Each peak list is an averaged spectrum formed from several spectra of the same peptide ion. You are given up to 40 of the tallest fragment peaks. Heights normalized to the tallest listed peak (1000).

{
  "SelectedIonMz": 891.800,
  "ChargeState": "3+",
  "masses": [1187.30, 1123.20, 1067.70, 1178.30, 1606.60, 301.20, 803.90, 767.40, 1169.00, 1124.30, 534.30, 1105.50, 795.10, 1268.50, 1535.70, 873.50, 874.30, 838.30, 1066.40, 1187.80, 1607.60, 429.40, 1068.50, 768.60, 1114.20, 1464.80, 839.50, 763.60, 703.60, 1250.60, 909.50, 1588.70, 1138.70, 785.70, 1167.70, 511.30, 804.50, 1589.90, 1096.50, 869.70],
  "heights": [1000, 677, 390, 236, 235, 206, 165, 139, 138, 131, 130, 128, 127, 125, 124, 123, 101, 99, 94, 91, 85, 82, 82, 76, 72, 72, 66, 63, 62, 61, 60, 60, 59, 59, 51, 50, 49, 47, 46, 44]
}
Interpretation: GTPSPAPVNSATSTPVAAPTAQQIQPGK (confidence 90%)
Share of listed intensity explained: 75%
Bond coverage: 10 of 27
From protein: Actin cytoskeleton-regulatory complex protein pan1 (pan1, Q10172)
Protein positions: 1256-1283
Residues the ladder does not order: G1-A6, P7-S13, P15-V16, P19-T20, A21-Q23, P26-K28
Annotated peaks:
301.20 y3 +PGK
429.40 y4 +Q
869.70 y8
1067.70 y10 +PT
534.30 y10++
1138.70 y11 +A
703.60 y14++ +PVA
511.30 b6
1167.70 b13
1268.50 b14 +T
1464.80 b16 +PV
1535.70 b17 +A
1606.60 b18 +A
803.90 b18++
1066.40 b23++
1123.20 b24++ +I
1187.30 b25++ +Q
1250.60 b14-H2O
1588.70 b18-H2O
795.10 b18-H2O++
1114.20 b24-H2O++
1178.30 b25-H2O++
1068.50 y10 iso1
1607.60 b18 iso1

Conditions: Sample origin: Schizosaccharomyces pombe. The experiment used CID for fragmentation. MS2 resolution: low (0.5 m/z tolerance).